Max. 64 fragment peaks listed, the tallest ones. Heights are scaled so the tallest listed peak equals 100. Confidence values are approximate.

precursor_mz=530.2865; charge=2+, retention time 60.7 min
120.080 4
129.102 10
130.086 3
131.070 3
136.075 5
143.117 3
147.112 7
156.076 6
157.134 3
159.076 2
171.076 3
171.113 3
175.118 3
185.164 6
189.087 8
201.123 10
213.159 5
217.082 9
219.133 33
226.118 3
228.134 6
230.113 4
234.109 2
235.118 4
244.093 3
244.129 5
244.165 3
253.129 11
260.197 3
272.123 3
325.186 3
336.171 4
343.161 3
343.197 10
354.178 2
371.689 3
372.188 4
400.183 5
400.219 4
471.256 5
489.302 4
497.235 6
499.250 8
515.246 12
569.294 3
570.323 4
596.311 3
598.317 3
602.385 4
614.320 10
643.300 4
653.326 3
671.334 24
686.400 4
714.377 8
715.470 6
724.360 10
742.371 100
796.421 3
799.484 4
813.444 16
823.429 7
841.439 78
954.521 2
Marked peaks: {"y(2)": 219.133, "b(2)": 244.129, "b(3)": 343.197, "b(4)": 400.219, "b(5)": 515.246, "b(7)": 671.334, "b(7)^2": 336.171, "b(8)": 742.371, "b(8)^2": 371.689, "b(9)": 841.439, "b(10)": 954.521, "y(2)-18": 201.123, "b(2)-18": 226.118, "b(3)-18": 325.186, "b(5)-18": 497.235, "b(7)-18": 653.326, "b(8)-18": 724.360, "b(9)-18": 823.429, "a(8)": 714.377, "a(9)": 813.444, "internal AV-28": 143.117, "internal AV": 171.113, "internal VL-28": 185.164, "internal VL": 213.159, "internal VGA": 228.134, "internal DVG": 272.123, "internal DVGA": 343.161}
Rank 1: KDVGDVGAVLS (confident, 99%)
Formula: C45H78N12O17
Monoisotopic mass: 1058.5608 Da
Precursor error: -2.2 ppm
Matched intensity: 68%
Protein: Uncharacterized protein (AXG93_163s1270, A0A176VCA7)
Organism: Marchantia polymorpha
Termini: one end was not made by the enzyme
Residues whose order the peaks leave open: K1-D2, V6-G7

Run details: The material is from Marchantia polymorpha. Digestion protease: trypsin. How were the spectra acquired? On Orbitrap Exploris 480, using HCD.